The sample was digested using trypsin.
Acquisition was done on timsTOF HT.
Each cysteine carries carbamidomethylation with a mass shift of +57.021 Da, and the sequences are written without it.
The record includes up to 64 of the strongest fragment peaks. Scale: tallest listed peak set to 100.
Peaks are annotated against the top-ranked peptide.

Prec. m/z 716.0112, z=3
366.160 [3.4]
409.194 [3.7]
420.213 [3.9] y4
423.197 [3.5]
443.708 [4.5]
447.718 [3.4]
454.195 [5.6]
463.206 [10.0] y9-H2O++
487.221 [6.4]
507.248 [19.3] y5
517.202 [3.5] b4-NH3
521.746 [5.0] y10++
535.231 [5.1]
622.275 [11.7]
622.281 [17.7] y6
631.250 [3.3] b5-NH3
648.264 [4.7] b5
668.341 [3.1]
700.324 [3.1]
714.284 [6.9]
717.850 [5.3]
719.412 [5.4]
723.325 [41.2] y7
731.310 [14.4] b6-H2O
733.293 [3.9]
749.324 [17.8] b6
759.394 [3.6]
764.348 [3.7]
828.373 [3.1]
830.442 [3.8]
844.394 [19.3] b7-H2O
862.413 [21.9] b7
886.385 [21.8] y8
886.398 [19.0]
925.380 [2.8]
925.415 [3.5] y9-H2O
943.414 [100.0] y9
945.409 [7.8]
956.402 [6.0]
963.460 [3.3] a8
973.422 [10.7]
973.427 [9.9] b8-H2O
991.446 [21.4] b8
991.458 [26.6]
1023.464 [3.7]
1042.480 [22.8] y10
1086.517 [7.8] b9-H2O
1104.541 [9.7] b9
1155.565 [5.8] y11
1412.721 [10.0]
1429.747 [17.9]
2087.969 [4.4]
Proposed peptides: {"QYNQNTIEIVGYTDSTGSR": "99%"}
Modifications: none | Elemental formula: C90H140N26O35 | Precursor mass error: +6.7 ppm | Intensity explained: 66% | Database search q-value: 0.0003 | Neutral mass: 2145.012 Da